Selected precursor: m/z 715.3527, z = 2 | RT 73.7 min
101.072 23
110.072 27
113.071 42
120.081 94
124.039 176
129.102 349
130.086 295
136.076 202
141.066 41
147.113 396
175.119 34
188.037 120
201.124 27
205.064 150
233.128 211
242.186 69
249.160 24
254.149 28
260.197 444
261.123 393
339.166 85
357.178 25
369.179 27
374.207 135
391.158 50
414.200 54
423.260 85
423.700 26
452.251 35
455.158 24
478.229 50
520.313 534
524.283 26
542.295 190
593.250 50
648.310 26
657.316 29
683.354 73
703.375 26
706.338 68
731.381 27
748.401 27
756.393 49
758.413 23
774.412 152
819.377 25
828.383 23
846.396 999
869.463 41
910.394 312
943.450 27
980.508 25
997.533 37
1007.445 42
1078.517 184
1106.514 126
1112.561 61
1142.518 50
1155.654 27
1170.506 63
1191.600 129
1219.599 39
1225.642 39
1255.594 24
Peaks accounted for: {"y_1 +K": 147.11, "y_2 +L": 260.20, "y_3 +Y": 423.26, "y_4 +P": 520.31, "y_5 +D[Cation:Na]": 657.32, "y_6 +V": 756.39, "y_8 +QI": 997.53, "y_9 +D": 1112.56, "y_10 +L": 1225.64, "b_2 +GM[Oxidation]": 205.06, "b_8": 910.39, "b_9 +P": 1007.45, "b_10 +Y": 1170.51, "y_1-18": 129.10, "y_1-17": 130.09, "y_2-18": 242.19, "y_8-17": 980.51, "b_2-64": 141.07, "b_3-64": 254.15, "b_4-64": 369.18, "b_8-64": 846.40, "b_9-64": 943.45, "b_10-64": 1106.51, "b_11-64": 1219.60, "a_10": 1142.52, "prec-64(2+)": 683.35, "int LDQ": 357.18, "int PYL": 374.21, "int QIVD[Cation:Na]": 478.23, "Imm-Q": 101.07, "Imm-Y": 136.08}
ID: GM[Oxidation]LDQIVDPYLK, carrying a sodium ion in place of a proton (+21.982 Da) at an undetermined site (fairly confident, 90%)

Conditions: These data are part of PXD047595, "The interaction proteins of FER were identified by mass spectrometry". The biological source of the sample is Arabidopsis thaliana. Sample conditions: genotype: FER-GFP transgenic; treatment: FER-GFP pull-down. Digestion protease: trypsin. How were the spectra acquired? On Q Exactive Plus, using HCD.